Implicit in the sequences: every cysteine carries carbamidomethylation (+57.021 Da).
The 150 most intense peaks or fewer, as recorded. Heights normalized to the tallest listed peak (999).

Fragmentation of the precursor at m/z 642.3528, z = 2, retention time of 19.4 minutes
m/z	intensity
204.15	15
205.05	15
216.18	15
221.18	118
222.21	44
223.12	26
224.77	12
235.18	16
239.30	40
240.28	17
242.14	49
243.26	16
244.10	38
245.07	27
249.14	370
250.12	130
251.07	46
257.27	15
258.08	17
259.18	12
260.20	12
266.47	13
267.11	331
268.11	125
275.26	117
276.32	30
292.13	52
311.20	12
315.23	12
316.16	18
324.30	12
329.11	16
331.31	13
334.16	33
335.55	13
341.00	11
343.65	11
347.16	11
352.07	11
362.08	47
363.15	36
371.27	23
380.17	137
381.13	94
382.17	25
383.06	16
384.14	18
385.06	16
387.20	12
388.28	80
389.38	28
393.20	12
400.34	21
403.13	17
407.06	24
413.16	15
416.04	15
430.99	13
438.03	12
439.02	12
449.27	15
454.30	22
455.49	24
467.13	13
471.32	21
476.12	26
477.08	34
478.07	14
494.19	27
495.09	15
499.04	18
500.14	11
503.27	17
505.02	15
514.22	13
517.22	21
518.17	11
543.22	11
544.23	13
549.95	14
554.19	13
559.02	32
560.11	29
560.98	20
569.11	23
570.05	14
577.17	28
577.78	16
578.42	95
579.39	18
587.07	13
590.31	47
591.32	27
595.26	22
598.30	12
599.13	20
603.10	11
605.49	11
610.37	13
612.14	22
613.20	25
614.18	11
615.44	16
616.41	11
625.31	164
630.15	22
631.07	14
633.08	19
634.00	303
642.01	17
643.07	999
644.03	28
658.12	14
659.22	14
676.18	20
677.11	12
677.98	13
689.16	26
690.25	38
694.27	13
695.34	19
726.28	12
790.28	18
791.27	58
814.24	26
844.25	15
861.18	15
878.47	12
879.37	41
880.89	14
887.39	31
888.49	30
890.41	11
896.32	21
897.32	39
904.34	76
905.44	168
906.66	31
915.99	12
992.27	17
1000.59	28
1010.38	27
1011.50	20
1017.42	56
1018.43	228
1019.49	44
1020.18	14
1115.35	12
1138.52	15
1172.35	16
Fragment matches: 275.26 y2 +KK, 388.28 y3 +L, 503.27 y4 +D, 590.31 y5 +S, 904.34 y8 +NTV, 267.11 b2 +EH, 380.17 b3 +I, 494.19 b4 +N, 595.26 b5 +T, 694.27 b6 +V, 896.32 b8 +SD, 371.27 y3-17, 887.39 y8-17, 1000.59 y9-17, 249.14 b2-18, 362.08 b3-18, 477.08 b4-17, 879.37 b8-17, 389.38 y3 isotope, 478.07 b4-17 isotope
Putative IDs:
* EHINTVSDLKK (near certain)
Monoisotopic mass: 1282.6881 Da; Error: +2.3 ppm; Protein: Glycine betaine/carnitine/choline-binding protein OpuCC (opuCC, O32243); Protein positions: 149-159; Observed mass: 1282.691 Da; Order taken from the database: E1-H2

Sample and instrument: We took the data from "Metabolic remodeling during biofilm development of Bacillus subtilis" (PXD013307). Organism(s): Bacillus subtilis subsp. subtilis NCIB 3610 = ATCC 6051 = DSM 10. Sample conditions: strain: NCIB 3610; material: pellicle biofilm cells; time: 32 h. Digestion was done with trypsin. The fragments were produced by HCD. Fragment tolerance: 0.5 m/z.